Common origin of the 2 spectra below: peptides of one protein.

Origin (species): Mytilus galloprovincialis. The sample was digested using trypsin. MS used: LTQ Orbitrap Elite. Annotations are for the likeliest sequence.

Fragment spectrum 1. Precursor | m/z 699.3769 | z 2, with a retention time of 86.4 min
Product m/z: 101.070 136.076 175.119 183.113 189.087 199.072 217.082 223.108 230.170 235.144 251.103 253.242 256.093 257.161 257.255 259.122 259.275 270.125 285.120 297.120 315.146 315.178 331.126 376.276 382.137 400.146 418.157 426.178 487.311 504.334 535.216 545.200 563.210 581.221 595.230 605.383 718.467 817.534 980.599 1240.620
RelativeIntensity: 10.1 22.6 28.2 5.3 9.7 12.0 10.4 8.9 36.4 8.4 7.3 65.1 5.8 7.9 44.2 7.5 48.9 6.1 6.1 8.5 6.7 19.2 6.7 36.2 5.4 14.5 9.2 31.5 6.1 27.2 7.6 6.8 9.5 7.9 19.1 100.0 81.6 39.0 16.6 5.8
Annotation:
y1 +K[TMT6plex]	376.276
y2 +Q	504.334
y3 +T	605.383
y4 +I	718.467
y5 +V	817.534
y6 +Y	980.599
b2 +DT	217.082
b4 +GG	331.126
b5 +S	418.157
b6 +Y	581.221
y2-NH3	487.311
b2-H2O	199.072
b3-H2O	256.093
b5-H2O	400.146
b6-H2O	563.210
a2	189.087
SY-CO internal	223.108
SY internal	251.103
Q immonium	101.070
Y immonium	136.076
cleaved tag	230.170
Suggested sequence: DTGGSYVITQK[TMT6plex] [confident]

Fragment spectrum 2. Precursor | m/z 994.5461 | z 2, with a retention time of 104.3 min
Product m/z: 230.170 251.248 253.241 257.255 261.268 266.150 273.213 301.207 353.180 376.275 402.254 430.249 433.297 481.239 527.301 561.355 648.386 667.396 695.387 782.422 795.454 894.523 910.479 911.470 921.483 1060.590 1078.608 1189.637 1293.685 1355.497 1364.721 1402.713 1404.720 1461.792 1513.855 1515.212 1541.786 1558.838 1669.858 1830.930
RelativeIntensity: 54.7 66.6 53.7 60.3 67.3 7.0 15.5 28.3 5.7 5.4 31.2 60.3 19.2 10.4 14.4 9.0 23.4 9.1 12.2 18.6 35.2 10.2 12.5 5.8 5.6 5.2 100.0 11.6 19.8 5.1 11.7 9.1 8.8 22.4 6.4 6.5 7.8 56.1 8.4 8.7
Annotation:
y1 +K[TMT6plex]	376.275
y2 +G	433.297
y3 +Q	561.355
y4 +S	648.386
y5 +F	795.454
y6 +V	894.523
y8 +PS	1078.608
y12	1461.792
y13 +P	1558.838
b1 +[TMT6plex]-A	301.207
b2 +E	430.249
b3 +P	527.301
b5 +PA	695.387
b6 +S	782.422
b7 +Q	910.479
y8-H2O	1060.590
y9-NH3	1189.637
y14-H2O	1669.858
a1	273.213
a2	402.254
a5	667.396
PPA internal	266.150
PPAS internal	353.180
PPASQ internal	481.239
cleaved tag	230.170
Suggested sequence: [TMT6plex]-AEPPASQPSVFSQGK[TMT6plex] [confident]

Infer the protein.
Dyp-type peroxidase C-terminal domain-containing protein (MGAL_10B038734, A0A8B6GYJ9).

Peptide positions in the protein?
AEPPASQPSVFSQGK (77-91), DTGGSYVITQK (246-256).

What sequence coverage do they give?
The peptides cover 26 of the 385 residues, i.e. 7%.